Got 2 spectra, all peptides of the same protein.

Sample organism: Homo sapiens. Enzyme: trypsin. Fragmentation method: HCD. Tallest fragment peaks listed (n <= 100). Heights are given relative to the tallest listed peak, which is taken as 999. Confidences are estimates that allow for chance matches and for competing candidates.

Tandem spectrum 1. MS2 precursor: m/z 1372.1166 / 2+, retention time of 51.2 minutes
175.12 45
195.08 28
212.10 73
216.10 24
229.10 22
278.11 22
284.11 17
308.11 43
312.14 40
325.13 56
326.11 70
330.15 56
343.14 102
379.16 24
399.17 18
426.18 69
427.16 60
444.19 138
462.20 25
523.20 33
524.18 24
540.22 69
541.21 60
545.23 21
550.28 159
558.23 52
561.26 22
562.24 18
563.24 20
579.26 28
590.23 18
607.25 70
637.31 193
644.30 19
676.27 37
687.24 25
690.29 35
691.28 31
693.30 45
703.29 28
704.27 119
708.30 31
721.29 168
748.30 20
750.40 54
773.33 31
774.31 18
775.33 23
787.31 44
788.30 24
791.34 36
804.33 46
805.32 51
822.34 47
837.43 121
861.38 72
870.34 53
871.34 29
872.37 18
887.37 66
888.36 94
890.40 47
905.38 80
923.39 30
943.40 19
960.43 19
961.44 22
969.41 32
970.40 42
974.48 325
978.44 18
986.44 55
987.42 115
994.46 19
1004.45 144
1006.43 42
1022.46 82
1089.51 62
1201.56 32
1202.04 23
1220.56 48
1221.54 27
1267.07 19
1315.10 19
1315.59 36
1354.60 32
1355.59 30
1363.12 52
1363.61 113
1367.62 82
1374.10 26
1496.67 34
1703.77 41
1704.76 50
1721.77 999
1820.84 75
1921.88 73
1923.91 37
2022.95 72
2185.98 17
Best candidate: NPMTNYTTVPQEFMDHSISPFMR (99%)
Identified fragments:
175.12: y1
195.08: b2-NH3
212.10: b2
216.10: int(TN)
229.10: int(PM)
278.11: int(NY)
312.14: int(PMT-H2O)
325.13: b3-H2O
326.11: b3-NH3
330.15: int(PMT)
343.14: b3
379.16: int(TNY)
426.18: b4-H2O
427.16: b4-NH3
444.19: b4
540.22: b5-H2O
541.21: b5-NH3
550.28: y4
558.23: b5
607.25: int(PMTNY)
637.31: y5
693.30: a6
703.29: b6-H2O
704.27: b6-NH3
708.30: int(PMTNYT)
721.29: b6
748.30: int(PQEFMD)
750.40: y6
804.33: b7-H2O
805.32: b7-NH3
822.34: b7
837.43: y7
861.38: y14++
905.38: b8-H2O
923.39: b8
961.44: y16++
974.48: y8
994.46: a9
1004.45: b9-H2O
1022.46: b9
1089.51: y9
1220.56: y10
1315.10: y22++
1315.59: y22++ 13C
1363.12: precursor-H2O++
1363.61: precursor-NH3++
1367.62: y11
1496.67: y12
1703.77: y14-H2O
1704.76: y14-NH3
1721.77: y14
1820.84: y15
1921.88: y16
2022.95: y17
2185.98: y18

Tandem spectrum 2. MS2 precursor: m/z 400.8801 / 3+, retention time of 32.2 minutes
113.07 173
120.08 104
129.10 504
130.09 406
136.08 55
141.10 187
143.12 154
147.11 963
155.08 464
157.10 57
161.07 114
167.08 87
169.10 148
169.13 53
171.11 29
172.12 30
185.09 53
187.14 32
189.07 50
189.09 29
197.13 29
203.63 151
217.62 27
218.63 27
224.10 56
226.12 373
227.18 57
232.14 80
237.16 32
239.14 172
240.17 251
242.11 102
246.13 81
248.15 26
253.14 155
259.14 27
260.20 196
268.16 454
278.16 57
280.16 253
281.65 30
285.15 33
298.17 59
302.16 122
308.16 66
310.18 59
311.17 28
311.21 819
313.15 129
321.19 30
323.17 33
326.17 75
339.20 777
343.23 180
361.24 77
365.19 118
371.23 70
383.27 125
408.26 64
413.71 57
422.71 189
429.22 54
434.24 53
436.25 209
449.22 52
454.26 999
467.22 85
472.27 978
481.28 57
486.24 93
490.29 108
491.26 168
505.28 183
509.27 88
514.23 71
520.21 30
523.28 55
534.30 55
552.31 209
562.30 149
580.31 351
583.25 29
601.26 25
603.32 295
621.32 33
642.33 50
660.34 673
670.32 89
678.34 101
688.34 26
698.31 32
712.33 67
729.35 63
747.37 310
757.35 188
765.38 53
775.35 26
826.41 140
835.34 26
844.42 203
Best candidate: APGIPSGMETLK (95%)
Identified fragments:
129.10: y1-H2O
130.09: y1-NH3
141.10: a2
143.12: int(GI-CO)
147.11: y1
155.08: int(PG)
157.10: int(PS-CO)
161.07: int(GM-CO)
167.08: int(PS-H2O)
169.10: b2
171.11: int(GI)
172.12: y3-H2O++
185.09: int(PS)
189.07: int(GM)
224.10: int(PSG-H2O)
226.12: b3
242.11: int(PSG)
260.20: y2
268.16: int(PGI)
280.16: int(IPS-H2O)
298.17: int(IPS)
302.16: y5-H2O++
311.21: a4
321.19: b4-H2O
339.20: b4
343.23: y3-H2O
361.24: y3
408.26: a5
422.71: y8-H2O++
436.25: b5
472.27: y4-H2O
490.29: y4
505.28: b6-H2O
509.27: int(PGIPSG)
523.28: b6
552.31: a7
562.30: b7-H2O
580.31: b7
603.32: y5-H2O
621.32: y5
660.34: y6-H2O
678.34: y6
747.37: y7-H2O
765.38: y7
844.42: y8-H2O

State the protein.
Sulfotransferase 1A1 (SULT1A1, P50225).

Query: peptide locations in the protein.
APGIPSGMETLK (86-97), NPMTNYTTVPQEFMDHSISPFMR (235-257).

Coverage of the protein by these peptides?
The peptides include 35 of the 295 residues of the protein (12%).